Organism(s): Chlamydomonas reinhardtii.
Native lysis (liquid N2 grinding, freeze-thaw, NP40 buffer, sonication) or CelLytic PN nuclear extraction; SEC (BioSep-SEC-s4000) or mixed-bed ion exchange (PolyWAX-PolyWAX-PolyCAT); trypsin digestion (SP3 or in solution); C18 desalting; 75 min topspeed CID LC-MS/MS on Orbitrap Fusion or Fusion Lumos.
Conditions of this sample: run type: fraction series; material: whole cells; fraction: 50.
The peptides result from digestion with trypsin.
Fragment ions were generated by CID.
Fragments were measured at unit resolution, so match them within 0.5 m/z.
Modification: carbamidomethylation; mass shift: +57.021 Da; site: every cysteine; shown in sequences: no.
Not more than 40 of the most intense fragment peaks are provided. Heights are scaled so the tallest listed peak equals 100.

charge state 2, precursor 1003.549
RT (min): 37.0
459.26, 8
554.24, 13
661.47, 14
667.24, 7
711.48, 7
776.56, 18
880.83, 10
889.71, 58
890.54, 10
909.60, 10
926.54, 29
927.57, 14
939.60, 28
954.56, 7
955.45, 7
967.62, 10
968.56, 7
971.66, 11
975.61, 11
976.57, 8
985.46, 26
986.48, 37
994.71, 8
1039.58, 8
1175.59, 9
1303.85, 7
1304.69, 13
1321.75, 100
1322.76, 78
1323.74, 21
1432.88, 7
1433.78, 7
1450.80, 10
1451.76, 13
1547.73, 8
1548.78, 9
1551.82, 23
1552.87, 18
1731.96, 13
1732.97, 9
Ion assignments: 459.26 [y4], 661.47 [y12++], 711.48 [y6], 776.56 [y14++], 889.71 [y16++], 909.60 [y8-NH3], 926.54 [y8], 927.57 [y8 isotope], 967.62 [b9], 968.56 [b9 isotope], 994.71 [parent-H2O++], 1039.58 [y9], 1303.85 [y12-H2O], 1304.69 [y12-NH3], 1321.75 [y12], 1322.76 [y12 isotope], 1450.80 [y13], 1547.73 [b14], 1548.78 [b14 isotope], 1551.82 [y14], 1552.87 [y14 isotope], 1731.96 [b16], 1732.97 [b16 isotope]
Rank 1: IDLITEPNAISQHDAIKK (confident, 99%)
Modified residues: none | Molecular formula: C88H148N24O29 | Protein: Elongation factor Tu, chloroplastic (CHLRE_02g098450v5, A8I232) | Protein's organism: Chlamydomonas reinhardtii | Neutral mass: 2005.083 Da | Residues whose order the peaks leave open: I1-D2, P7-A9, S11-Q12, H13-D14, A15-I16